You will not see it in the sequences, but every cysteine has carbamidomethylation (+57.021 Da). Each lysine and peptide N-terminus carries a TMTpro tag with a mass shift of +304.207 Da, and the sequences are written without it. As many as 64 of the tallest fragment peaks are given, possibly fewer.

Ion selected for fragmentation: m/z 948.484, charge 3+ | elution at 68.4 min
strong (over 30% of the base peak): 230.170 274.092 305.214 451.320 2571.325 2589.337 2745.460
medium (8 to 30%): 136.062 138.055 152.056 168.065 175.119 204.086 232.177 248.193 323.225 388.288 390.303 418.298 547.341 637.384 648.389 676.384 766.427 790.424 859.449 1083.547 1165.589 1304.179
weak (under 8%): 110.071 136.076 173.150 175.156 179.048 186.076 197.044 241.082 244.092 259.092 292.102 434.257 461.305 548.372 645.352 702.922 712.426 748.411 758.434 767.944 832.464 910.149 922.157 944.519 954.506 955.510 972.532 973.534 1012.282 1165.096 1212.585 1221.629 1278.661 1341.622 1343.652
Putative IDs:
* IEENS(+79.97)LKEEESTEGEK (high, 99%)
PTMs: phosphorylation on S5
Theoretical neutral mass: 2842.4307 Da
Species: Mus musculus
Stretches of unproven order: S5-K7, S11-T12, G14-E15
Ion assignments:
y1+: 451.320
y3+: 637.384
y4+: 766.427
y6+: 954.506
y7+: 1083.547
y8+: 1212.585
y9+: 1341.622
b1+: 418.298
b2+: 547.341
b3+: 676.384
b4+: 790.424
y4-H2O+: 748.411
b5-H3PO4+: 859.449
b6-H3PO4+: 972.532
b7-H3PO4++: 702.922
a1+: 390.303
a3+: 648.389
whole tag: 305.214
y6+ 13C: 955.510
b6-H3PO4+ 13C: 973.534

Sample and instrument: The sample was prepared from Mus musculus. Conditions of this sample: material: chondrocytes; extract: phosphopeptide enriched (Fe-NTA); fraction: 10. enzyme=trypsin. Mass spectrometer used: Orbitrap Fusion Lumos.